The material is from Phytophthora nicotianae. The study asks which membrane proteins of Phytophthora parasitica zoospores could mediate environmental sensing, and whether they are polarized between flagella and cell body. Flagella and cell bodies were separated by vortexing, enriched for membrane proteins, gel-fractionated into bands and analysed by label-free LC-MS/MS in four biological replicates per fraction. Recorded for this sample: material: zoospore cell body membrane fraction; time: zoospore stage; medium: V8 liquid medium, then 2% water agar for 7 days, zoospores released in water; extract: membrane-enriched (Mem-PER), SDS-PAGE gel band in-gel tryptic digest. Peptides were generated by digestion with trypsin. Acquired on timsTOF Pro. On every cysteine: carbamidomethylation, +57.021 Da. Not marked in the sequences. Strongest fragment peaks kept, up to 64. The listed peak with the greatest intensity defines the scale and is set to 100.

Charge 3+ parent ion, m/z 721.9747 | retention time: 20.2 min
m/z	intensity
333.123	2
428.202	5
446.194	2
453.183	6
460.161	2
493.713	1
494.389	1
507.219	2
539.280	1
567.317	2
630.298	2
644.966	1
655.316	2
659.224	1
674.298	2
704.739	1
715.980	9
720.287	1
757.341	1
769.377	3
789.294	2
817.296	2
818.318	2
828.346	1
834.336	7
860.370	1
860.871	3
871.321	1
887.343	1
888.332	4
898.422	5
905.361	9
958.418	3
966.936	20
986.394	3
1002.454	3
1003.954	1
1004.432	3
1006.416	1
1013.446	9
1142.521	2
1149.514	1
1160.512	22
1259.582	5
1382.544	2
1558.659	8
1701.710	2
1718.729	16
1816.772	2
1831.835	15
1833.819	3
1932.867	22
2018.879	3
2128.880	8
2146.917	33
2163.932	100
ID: CATLCNNAVFDEDSKYEK
Estimated confidence: 90%
Mods: only the fixed ones | Elemental formula: C90H138N24O34S2 | Calculated mass: 2162.9249 Da | Precursor mass error: -10.4 ppm | Bond coverage: 12 of 17 | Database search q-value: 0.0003 | Stretches of unproven order: C5-N6, D13-S14, K15-K18
Assigned peaks:
333.123	2	b3
428.202	5	b4-18
446.194	2	unassigned
453.183	6	unassigned
460.161	2	int(CNNA)
493.713	1	unassigned
494.389	1	unassigned
507.219	2	y8^2
539.280	1	unassigned
567.317	2	y4
630.298	2	y10^2
644.966	1	y16^3
655.316	2	unassigned
659.224	1	unassigned
674.298	2	unassigned
704.739	1	unassigned
715.980	9	precursor-18^3
720.287	1	b6
757.341	1	unassigned
769.377	3	y6
789.294	2	unassigned
817.296	2	b7-17
818.318	2	unassigned
828.346	1	unassigned
834.336	7	b7
860.370	1	unassigned
860.871	3	unassigned
871.321	1	unassigned
887.343	1	b8-18
888.332	4	b8-17
898.422	5	y7
905.361	9	b8
958.418	3	y16-17^2
966.936	20	y16^2
986.394	3	unassigned
1002.454	3	y17^2
1003.954	1	unassigned
1004.432	3	b9
1006.416	1	unassigned
1013.446	9	y8
1142.521	2	y9-18
1149.514	1	unassigned
1160.512	22	y9
1259.582	5	y10
1382.544	2	unassigned
1558.659	8	unassigned
1701.710	2	y14-17
1718.729	16	y14
1816.772	2	unassigned
1831.835	15	y15
1833.819	3	unassigned
1932.867	22	y16
2018.879	3	unassigned
2128.880	8	unassigned
2146.917	33	unassigned
2163.932	100	precursor